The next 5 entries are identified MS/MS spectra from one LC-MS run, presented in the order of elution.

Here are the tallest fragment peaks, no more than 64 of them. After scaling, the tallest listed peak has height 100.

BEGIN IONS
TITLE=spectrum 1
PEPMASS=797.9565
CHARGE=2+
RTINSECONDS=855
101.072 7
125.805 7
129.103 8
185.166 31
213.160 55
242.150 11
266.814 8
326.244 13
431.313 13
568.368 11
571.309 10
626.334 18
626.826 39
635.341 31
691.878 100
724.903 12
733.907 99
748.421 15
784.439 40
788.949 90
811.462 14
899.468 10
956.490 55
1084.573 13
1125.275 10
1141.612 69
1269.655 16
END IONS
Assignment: VLLQGKGDSEHKRK
Assignment confidence: 99%
Theoretical neutral mass: 1593.8951 Da; Protein's organism: Homo sapiens
Assigned peaks: 101.072 is immonium Q, 129.103 is y1-18, 185.166 is a2, 213.160 is b2, 242.150 is internal LQ, 326.244 is b3, 431.313 is y3, 568.368 is y4, 571.309 is y10^2, 626.334 is y11-18^2, 626.826 is y11-17^2, 635.341 is y11^2, 691.878 is y12^2, 724.903 is b13^2, 748.421 is y13^2, 784.439 is y6, 788.949 is precursor-18^2, 811.462 is b8, 899.468 is y7, 956.490 is y8, 1084.573 is y9, 1141.612 is y10, 1269.655 is y11

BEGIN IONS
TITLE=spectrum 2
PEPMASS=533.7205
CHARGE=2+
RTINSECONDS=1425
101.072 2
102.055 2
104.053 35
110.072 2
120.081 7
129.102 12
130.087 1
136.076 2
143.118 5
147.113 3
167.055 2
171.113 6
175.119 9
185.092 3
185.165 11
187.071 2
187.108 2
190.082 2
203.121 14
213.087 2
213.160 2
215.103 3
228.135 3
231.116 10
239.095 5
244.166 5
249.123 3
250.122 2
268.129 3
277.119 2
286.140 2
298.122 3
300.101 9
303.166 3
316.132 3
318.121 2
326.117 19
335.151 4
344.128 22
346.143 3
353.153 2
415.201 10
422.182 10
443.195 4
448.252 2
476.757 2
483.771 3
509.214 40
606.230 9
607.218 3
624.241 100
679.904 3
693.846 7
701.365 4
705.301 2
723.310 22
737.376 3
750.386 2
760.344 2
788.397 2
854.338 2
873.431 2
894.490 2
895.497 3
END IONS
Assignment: [-17.0265]-QTMVDSSC[+57.0215]R
Assignment confidence: 99%
Theoretical neutral mass: 1065.4219 Da; Protein's organism: Homo sapiens
Assigned peaks: 101.072 is immonium Q, 104.053 is immonium M, 175.119 is y1, 185.092 is a2, 187.108 is internal VD-28, 203.121 is internal MV-28, 213.087 is b2, 215.103 is internal VD, 231.116 is internal MV, 316.132 is a3, 318.121 is y2-17, 326.117 is b3-18, 335.151 is y2, 344.128 is b3, 346.143 is internal MVD, 353.153 is y6-18^2, 415.201 is a4, 422.182 is y3, 443.195 is b4, 509.214 is y4, 606.230 is y5-18, 607.218 is y5-17, 624.241 is y5, 705.301 is y6-18, 723.310 is y6

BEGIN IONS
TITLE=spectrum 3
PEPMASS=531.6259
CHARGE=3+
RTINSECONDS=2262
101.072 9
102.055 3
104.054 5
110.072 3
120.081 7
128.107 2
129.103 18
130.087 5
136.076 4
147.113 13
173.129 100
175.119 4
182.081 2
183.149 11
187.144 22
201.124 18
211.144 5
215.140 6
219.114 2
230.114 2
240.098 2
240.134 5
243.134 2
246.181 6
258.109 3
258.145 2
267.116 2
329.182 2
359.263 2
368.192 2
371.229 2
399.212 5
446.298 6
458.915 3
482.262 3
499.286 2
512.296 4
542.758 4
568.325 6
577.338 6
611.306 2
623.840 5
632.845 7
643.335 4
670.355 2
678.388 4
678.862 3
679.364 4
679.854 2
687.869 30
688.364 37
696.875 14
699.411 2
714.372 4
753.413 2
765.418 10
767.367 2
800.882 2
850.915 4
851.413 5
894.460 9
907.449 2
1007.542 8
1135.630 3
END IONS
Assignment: SLQEKLESTMSLVK
Assignment confidence: 99%
Theoretical neutral mass: 1591.8491 Da; Protein's organism: Homo sapiens
Assigned peaks: 101.072 is immonium Q, 102.055 is immonium E, 104.054 is immonium M, 129.103 is y1-18, 130.087 is y1-17, 147.113 is y1, 173.129 is a2, 201.124 is b2, 215.140 is y4-17^2, 230.114 is internal QE-28, 240.098 is internal QE-18, 240.134 is internal EK-18, 243.134 is internal LE, 246.181 is y2, 258.109 is internal QE, 258.145 is internal EK, 329.182 is b3, 359.263 is y3, 371.229 is internal EKL, 446.298 is y4, 499.286 is internal LQEK, 568.325 is y10^2, 577.338 is y5, 623.840 is y11-18^2, 632.845 is y11^2, 678.388 is y6, 687.869 is y12-18^2, 688.364 is y12-17^2, 696.875 is y12^2, 699.411 is b6, 753.413 is y13^2, 765.418 is y7, 894.460 is y8, 1007.542 is y9, 1135.630 is y10

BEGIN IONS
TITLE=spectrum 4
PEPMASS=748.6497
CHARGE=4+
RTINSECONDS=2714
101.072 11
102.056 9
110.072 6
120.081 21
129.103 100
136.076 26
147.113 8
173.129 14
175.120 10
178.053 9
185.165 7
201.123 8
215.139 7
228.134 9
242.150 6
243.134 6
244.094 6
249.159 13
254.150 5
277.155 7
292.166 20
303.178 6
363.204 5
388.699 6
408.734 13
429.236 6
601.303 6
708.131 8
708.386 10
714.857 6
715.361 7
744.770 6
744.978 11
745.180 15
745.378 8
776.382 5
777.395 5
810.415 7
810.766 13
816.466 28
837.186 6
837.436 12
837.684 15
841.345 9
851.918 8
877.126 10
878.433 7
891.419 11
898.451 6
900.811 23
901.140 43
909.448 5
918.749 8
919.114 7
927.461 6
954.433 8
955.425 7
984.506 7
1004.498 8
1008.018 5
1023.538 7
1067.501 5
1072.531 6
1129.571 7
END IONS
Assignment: YKASITALEAKIAQLEEQLDNETKER
Assignment confidence: 90%
Theoretical neutral mass: 2990.5560 Da; Protein's organism: Homo sapiens
Assigned peaks: 101.072 is immonium Q, 102.056 is immonium E, 136.076 is immonium Y, 175.120 is y1, 292.166 is b2, 363.204 is b3, 388.699 is y6^2, 715.361 is y18^3, 776.382 is y6, 810.415 is y21^3, 851.918 is y14^2, 877.126 is y23^3, 891.419 is y7, 900.811 is y24^3, 901.140 is y24^3 iso1, 1004.498 is y8, 1008.018 is y17^2, 1072.531 is y18^2

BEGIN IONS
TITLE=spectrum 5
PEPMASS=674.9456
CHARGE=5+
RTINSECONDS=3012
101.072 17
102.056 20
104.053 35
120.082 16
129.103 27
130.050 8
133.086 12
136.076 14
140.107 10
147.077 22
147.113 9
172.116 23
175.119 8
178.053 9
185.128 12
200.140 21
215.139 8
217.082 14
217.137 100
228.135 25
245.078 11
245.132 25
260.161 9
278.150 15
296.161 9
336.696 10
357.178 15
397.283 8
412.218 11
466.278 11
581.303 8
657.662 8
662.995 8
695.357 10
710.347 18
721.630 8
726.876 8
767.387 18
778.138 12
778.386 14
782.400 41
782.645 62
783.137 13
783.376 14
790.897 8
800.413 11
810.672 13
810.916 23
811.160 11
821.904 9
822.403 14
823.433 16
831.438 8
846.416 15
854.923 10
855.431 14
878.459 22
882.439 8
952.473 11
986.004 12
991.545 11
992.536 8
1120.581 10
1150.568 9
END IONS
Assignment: MIDELNKQVSELSQLYKEAQAELEDYRK
Assignment confidence: 90%
Theoretical neutral mass: 3369.6762 Da; Protein's organism: Homo sapiens
Assigned peaks: 101.072 is immonium Q, 102.056 is immonium E, 104.053 is immonium M, 129.103 is y1-18, 136.076 is immonium Y, 147.113 is y1, 217.137 is a2, 245.132 is b2, 357.178 is internal ELN, 412.218 is y6^2, 466.278 is y3, 581.303 is y4, 657.662 is y16^3, 695.357 is y17^3, 710.347 is y5, 767.387 is y19^3, 800.413 is y20^3, 821.904 is y13^2, 822.403 is y13^2 iso1, 823.433 is y6, 878.459 is y14^2, 952.473 is y7, 986.004 is y16^2, 1150.568 is y19^2

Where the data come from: This sample is of Homo sapiens origin. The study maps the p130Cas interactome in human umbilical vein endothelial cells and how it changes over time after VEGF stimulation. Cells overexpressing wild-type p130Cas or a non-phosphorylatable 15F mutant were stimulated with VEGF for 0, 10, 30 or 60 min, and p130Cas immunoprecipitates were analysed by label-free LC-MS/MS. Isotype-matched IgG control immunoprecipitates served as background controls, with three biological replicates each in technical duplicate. Proteins were digested with trypsin. Dissociation method: HCD.